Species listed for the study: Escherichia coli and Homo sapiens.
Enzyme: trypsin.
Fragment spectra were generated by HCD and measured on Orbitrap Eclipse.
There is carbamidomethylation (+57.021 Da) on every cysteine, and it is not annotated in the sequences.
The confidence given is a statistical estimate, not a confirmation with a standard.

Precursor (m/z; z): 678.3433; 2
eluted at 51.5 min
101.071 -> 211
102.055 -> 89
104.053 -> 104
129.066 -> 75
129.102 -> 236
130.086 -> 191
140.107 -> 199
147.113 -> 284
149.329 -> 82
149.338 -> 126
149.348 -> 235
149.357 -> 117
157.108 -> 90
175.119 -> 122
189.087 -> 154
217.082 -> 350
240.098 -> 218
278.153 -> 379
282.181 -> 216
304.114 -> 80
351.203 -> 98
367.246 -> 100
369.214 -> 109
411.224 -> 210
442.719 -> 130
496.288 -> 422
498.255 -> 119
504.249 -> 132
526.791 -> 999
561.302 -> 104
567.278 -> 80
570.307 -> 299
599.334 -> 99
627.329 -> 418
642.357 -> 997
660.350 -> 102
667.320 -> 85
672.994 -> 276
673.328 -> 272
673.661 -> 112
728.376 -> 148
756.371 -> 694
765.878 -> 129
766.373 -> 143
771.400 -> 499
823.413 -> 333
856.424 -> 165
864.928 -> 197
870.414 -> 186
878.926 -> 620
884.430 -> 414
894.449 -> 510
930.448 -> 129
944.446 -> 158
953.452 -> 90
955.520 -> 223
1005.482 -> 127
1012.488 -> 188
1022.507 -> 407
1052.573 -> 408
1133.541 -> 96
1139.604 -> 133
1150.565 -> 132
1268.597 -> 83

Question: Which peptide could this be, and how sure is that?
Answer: {"SESPK[Propionyl]EPEQLR": 0.90}

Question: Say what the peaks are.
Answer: 175.119 y1 | 642.357 y5 | 771.400 y6 | 955.520 y7 | 1052.573 y8 | 526.791 y8^2 | 1139.604 y9 | 570.307 y9^2 | 217.082 b2 | 304.114 b3 | 157.108 y1-H2O | 561.302 y9-H2O^2 | 567.278 b5-H2O | 189.087 a2 | 351.203 internal-SPK[Propionyl]-H2O | 369.214 internal-SPK[Propionyl] | 411.224 internal-PK[Propionyl]E | 498.255 internal-ESPK[Propionyl] | 101.071 imm Q | 102.055 imm E

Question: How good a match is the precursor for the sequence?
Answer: theoretical_mz=678.3437; error=-0.6 ppm.

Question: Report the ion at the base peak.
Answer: mz=526.791; ion=y8^2; description=the last 8 residues (PKEPEQLR), charge 2+